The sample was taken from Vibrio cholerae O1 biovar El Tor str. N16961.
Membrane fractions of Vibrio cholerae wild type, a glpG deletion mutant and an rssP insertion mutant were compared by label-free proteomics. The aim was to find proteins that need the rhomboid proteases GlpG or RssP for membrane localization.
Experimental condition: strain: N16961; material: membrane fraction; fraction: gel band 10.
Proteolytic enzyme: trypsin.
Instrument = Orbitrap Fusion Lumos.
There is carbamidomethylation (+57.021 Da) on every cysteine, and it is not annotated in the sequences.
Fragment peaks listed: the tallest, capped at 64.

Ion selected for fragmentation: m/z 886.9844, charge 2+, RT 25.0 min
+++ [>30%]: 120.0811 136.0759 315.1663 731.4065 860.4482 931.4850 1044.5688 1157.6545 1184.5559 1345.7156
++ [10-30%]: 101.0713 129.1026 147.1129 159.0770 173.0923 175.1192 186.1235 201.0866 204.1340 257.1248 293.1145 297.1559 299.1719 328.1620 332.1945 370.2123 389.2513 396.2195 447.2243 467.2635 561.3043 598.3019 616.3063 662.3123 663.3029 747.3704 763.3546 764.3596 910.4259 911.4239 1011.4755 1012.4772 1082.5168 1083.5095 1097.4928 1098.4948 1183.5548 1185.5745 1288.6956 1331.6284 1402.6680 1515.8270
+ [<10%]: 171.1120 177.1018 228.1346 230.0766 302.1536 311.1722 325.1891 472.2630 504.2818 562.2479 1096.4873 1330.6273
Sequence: SAVGLGMLLAEGIGDTLR [99%]
Chemical formula: C76H133N21O25S
Monoisotopic mass: 1771.9502 Da
Precursor mass error: +2.3 ppm
Matched intensity: 49%
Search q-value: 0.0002
Taxon: Vibrio cholerae
Residues whose order the peaks leave open: S1-A2, G12-I13, T16-L17
Matched peaks: 931.49 = y9 | 1044.57 = y10 | 1345.72 = y13 | 1157.65 = y11 | 731.41 = y7 | 860.45 = y8 | 315.17 = b4 | 389.25 = y3 | 561.30 = y5 | 1288.70 = y12 | 1515.83 = y15 | 297.16 = b4-H2O | 175.12 = y1 | 467.26 = b6-H2O | 598.30 = b7-H2O | 159.08 = b2 | 228.13 = internal-AVG | 504.28 = y4 | 302.15 = internal-LGM | 171.11 = internal-AV
Further peaks fit a co-eluting peptide: AEINDSLYGVGFYEGEFTTNDQGK (3+, m/z 885.40): 147.11 = y1 | 201.09 = b2 | 204.13 = y2 | 332.19 = y3 | 662.31 = y6 | 763.35 = y7 | 910.43 = y8 | 1096.49 = y10